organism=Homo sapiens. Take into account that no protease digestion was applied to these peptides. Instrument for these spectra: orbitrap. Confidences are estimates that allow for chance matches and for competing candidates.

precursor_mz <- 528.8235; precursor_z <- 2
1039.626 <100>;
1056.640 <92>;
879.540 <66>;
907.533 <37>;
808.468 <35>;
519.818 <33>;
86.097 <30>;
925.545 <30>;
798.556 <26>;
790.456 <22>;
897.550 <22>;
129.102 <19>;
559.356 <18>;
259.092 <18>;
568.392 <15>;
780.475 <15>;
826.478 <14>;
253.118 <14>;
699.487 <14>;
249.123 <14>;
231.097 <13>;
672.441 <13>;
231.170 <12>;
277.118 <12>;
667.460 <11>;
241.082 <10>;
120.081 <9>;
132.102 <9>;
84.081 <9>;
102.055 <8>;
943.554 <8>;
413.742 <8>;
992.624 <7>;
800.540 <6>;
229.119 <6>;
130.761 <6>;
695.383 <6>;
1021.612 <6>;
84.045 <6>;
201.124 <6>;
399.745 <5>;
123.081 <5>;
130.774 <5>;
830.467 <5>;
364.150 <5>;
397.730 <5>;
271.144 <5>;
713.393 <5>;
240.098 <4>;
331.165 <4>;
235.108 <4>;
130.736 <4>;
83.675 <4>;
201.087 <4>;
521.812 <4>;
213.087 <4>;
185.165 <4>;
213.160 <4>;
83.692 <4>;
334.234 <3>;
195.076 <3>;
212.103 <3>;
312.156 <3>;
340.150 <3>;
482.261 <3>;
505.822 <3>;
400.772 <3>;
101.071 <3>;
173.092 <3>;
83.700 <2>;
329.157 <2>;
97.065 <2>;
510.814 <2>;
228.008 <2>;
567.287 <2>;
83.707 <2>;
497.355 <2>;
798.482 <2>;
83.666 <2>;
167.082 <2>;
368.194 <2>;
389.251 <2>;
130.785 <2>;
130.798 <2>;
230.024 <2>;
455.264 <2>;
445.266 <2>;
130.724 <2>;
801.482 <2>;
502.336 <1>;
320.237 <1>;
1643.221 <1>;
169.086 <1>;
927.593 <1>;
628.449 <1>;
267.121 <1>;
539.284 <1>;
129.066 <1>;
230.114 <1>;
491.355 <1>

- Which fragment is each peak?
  [(132.102, "y1"), (231.170, "y2"), (628.449, "y5"), (699.487, "y6"), (798.556, "y7"), (927.593, "y8"), (259.092, "b2"), (713.393, "b6"), (826.478, "b7"), (413.742, "b7²⁺"), (925.545, "b8"), (213.160, "y2-H2O"), (241.082, "b2-H2O"), (340.150, "b3-H2O"), (567.287, "b5-H2O"), (695.383, "b6-H2O"), (808.468, "b7-H2O"), (907.533, "b8-H2O"), (102.055, "a1"), (231.097, "a2"), (798.482, "a7"), (897.550, "a8"), (519.818, "precursor-H2O²⁺"), (1056.640, "precursor"), (497.355, "internal RKLV"), (84.045, "E-H2O immonium"), (84.081, "K-NH3 immonium"), (86.097, "L/I immonium")]

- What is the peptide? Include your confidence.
  EEVARKLVI
Posterior probability: 99%
Next best: none

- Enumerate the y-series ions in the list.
  y1, y2, y5, y6, y7 and y8.